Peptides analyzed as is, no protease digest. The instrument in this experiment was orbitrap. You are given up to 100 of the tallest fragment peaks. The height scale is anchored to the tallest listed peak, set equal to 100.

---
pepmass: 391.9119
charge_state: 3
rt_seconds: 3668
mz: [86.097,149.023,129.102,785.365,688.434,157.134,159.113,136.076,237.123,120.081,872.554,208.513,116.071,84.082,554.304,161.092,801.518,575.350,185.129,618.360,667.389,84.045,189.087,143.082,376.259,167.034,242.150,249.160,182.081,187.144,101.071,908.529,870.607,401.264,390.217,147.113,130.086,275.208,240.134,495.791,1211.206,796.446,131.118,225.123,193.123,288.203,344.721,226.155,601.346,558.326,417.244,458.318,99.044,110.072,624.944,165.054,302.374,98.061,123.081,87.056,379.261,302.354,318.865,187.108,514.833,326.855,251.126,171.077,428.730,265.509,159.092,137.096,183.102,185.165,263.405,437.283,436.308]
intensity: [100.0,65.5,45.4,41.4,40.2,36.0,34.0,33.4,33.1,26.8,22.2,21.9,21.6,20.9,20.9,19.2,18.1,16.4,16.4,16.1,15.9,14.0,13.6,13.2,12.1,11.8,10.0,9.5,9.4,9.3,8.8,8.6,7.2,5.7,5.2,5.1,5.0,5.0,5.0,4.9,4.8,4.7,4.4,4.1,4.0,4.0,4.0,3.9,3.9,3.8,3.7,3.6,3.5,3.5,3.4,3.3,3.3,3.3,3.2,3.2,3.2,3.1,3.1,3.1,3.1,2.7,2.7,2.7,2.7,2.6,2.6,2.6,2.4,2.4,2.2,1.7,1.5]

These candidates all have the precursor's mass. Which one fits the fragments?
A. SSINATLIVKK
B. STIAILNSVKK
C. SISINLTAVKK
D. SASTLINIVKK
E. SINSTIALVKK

B, namely STIAILNSVKK.

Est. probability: 0.99
Peak annotations: immonium K-NH3 (84.082); immonium L/I (86.097); immonium N (87.056); y1-H2O (129.102); y1-NH3 (130.086); y1 (147.113); a2 (161.092); b2-H2O (171.077); b2 (189.087); y2 (275.208); y6++ (344.721); y7++ (401.264); y5-NH3 (558.326); y5 (575.350); y6 (688.434); y7 (801.518); y8 (872.554)